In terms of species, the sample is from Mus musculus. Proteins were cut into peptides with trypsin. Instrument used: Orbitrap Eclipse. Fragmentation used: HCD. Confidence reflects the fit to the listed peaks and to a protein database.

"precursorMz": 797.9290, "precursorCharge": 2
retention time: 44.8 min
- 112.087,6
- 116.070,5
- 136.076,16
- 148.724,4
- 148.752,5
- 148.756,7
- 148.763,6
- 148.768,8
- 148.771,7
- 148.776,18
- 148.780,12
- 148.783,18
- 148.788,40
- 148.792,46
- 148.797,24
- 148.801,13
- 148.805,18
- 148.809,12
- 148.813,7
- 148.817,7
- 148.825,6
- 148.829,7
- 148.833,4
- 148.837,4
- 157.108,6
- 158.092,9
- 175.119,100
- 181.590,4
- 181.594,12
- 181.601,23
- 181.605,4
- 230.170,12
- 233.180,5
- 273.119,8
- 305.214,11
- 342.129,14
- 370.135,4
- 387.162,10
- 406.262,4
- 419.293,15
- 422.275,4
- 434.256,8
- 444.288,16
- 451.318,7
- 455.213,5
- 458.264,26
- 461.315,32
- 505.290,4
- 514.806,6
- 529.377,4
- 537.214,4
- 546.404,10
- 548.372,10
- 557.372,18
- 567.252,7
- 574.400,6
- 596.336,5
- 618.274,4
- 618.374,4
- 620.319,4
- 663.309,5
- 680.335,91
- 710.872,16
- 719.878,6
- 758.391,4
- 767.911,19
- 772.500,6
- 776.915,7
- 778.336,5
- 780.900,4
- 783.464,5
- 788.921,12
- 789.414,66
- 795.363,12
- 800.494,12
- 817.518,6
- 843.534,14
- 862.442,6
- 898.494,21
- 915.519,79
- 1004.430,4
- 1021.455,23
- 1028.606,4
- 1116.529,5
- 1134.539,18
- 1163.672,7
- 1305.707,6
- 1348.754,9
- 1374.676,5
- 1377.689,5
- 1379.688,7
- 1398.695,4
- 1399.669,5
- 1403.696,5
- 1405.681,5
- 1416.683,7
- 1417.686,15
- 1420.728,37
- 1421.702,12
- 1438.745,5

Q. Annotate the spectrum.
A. 112.087 (immonium R-NH3), 136.076 (immonium Y), 157.108 (y1-H2O), 158.092 (y1-NH3), 175.119 (y1), 273.119 (y2-NH3), 305.214 (whole tag), 342.129 (internal PED), 387.162 (y3-NH3), 455.213 (internal LPED), 458.264 (b5++), 461.315 (b1), 514.806 (b6++), 546.404 (a2), 557.372 (b2-NH3), 567.252 (y4), 574.400 (b2), 596.336 (b7++), 618.274 (internal PEDLY), 663.309 (y5-NH3), 680.335 (y5), 710.872 (b9++), 772.500 (a4), 778.336 (y6-NH3), 783.464 (b4-NH3), 788.921 (parent-H2O++), 789.414 (parent-NH3++), 795.363 (y6), 800.494 (b4), 898.494 (b5-NH3), 915.519 (b5), 1004.430 (y8-NH3), 1021.455 (y8), 1028.606 (b6), 1116.529 (y9-H2O), 1134.539 (y9), 1305.707 (b8), 1420.728 (b9)

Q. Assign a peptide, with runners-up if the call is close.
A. [+304.2071]-RLPEDLYNDR, probability 99%

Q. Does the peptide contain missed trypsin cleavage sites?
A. 1 in total, after R1.